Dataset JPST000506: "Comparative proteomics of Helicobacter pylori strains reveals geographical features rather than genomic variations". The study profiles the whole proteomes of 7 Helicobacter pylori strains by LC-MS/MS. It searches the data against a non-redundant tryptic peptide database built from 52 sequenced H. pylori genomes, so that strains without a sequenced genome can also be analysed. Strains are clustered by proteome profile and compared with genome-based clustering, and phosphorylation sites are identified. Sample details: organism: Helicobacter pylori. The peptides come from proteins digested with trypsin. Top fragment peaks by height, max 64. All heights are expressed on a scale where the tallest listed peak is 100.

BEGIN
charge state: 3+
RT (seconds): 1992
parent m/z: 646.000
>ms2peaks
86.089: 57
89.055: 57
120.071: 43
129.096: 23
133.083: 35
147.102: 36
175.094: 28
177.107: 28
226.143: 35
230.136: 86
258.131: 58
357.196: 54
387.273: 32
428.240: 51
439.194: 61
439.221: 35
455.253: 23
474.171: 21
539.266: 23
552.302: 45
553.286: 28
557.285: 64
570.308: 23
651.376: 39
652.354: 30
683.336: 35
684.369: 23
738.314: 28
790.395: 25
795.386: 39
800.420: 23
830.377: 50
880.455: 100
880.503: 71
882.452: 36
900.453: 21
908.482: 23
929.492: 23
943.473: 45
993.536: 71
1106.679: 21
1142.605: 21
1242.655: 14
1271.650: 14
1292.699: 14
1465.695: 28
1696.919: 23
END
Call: (cam)-SIVAESGELITQVLYEK - 0.70
What each peak is: 439.221 [y3], 552.302 [y4], 651.376 [y5], 880.455 [y7], 993.536 [y8], 1106.679 [y9], 1292.699 [y11], 790.395 [y14^2+], 357.196 [b3], 428.240 [b4], 557.285 [b5], 830.377 [b8], 943.473 [b9], 539.266 [b5-H2O], 683.336 [b7-H2O]